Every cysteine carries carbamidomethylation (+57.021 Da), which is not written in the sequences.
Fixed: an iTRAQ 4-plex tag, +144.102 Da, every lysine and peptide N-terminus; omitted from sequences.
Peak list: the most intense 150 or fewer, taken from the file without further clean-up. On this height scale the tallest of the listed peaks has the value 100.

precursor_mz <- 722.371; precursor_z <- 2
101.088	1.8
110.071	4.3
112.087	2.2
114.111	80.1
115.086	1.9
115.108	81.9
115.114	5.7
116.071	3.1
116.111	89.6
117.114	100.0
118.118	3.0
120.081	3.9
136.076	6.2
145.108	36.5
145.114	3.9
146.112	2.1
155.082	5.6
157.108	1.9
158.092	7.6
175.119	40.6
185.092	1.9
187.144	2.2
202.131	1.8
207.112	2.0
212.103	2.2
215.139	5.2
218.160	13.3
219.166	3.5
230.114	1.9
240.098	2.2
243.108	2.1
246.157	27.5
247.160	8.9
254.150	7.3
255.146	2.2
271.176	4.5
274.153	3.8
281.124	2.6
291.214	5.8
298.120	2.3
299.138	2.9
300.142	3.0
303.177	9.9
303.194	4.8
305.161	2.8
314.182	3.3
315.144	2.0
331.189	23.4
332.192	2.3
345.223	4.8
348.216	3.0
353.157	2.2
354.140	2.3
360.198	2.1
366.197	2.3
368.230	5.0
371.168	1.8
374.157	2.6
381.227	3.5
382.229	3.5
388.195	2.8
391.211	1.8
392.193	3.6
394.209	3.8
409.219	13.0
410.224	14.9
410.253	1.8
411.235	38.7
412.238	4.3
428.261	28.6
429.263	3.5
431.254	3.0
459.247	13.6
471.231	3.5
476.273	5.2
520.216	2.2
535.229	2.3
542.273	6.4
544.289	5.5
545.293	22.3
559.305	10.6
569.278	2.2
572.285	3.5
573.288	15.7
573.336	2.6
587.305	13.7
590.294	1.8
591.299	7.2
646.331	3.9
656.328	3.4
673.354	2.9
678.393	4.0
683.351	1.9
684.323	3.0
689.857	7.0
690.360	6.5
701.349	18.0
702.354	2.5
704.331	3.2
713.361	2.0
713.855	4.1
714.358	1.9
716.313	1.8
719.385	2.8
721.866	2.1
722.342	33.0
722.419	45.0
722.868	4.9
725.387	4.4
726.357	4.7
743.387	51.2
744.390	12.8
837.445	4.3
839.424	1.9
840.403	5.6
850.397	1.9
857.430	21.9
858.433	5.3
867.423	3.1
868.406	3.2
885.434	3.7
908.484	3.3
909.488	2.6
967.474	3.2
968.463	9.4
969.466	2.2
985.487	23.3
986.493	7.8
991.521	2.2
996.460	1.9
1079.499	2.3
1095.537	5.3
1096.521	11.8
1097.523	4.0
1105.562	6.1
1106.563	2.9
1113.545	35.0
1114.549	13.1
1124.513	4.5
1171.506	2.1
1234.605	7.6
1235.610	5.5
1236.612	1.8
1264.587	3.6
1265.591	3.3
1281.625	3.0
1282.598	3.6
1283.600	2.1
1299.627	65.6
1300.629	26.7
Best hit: WQQNPSMPGVR [very strong]
Theoretical neutral mass: 1442.7211 Da | Matched intensity: 57% | Backbone bonds with an ion: 8 of 10 | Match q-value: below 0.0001 | From protein: Spermidine/spermine N(1)-acetyltransferase-like protein 1 (Satl1, Q9D5N8) | Measured neutral mass: 1442.727 Da | Residues the ladder does not order: P8-V10
Peak annotations:
117.114,tag reporter
116.111,tag reporter
115.108,tag reporter
114.111,tag reporter
743.387,y7
175.119,y1
411.235,y4-NH3
145.108,tag ion
428.261,y4
331.189,b1
985.487,y9
857.430,y8
701.349,b4
587.305,b3
459.247,b2
744.390,y7 iso1
559.305,y5
968.463,y9-NH3
986.493,y9 iso1
158.092,y1-NH3
254.150,int(PGV)
542.273,y5-NH3
115.114,tag reporter
155.082,int(PG)
840.403,y8-NH3
858.433,y8 iso1
303.194,a1
726.357,y7-NH3
412.238,y4-NH3 iso1
713.855,parent-NH3^2
646.331,y6
885.434,b6
429.263,y4 iso1
314.182,y3-NH3
868.406,b6-NH3
967.474,y9-H2O
867.423,b6-H2O
684.323,b4-NH3
118.118,tag reporter iso1
431.254,a2
673.354,a4
702.354,b4 iso1
332.192,b1 iso1
569.278,int(PSMPGV)
969.466,y9-NH3 iso1
112.087,Imm-R-NH3
212.103,int(NP)
243.108,int(QN)
146.112,tag ion iso1
713.361,parent-H2O^2
185.092,int(PS)
839.424,y8-H2O
714.358,parent-NH3^2 iso1
157.108,y1-H2O
371.168,int(QQN)
410.253,y4-H2O

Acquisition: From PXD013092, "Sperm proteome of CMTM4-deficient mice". The sample was obtained from Mus musculus. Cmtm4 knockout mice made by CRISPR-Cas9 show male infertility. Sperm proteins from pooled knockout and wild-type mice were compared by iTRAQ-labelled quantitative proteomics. The peptides result from digestion with trypsin. The experiment used Q Exactive as its mass spectrometer.